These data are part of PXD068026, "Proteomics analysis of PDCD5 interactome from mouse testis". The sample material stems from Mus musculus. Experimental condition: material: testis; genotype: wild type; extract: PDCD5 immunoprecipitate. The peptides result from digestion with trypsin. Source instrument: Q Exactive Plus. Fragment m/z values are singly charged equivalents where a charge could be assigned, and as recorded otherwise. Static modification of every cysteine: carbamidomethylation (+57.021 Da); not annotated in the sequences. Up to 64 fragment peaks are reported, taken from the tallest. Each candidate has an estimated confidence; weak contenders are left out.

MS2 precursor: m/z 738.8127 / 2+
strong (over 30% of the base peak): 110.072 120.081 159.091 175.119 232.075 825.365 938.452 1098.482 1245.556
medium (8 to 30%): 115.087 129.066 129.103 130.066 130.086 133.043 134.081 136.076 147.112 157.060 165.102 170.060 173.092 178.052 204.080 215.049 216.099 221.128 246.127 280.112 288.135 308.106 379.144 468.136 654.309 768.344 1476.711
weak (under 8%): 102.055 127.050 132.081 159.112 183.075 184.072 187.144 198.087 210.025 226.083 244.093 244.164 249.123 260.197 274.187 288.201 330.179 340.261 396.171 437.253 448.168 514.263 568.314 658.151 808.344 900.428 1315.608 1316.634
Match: ACFCLGNGCYVR
Probability: 99%
Molecular formula: C61H93N19O18S3; Mass error: +0.0 ppm; Share of listed intensity explained: 56%; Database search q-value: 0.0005; Taxon: Mus musculus
What each peak is: 120.08 is F immonium, 133.04 is C(cam) immonium, 136.08 is Y immonium, 175.12 is y_1, 204.08 is a_2, 232.08 is b_2, 274.19 is y_2, 280.11 is int. CF-CO, 308.11 is int. CF, 379.14 is b_3, 437.25 is y_3, 468.14 is int. CFC, 654.31 is y_5, 768.34 is y_6, 808.34 is y_7-NH3, 825.37 is y_7, 938.45 is y_8, 1098.48 is y_9, 1245.56 is y_10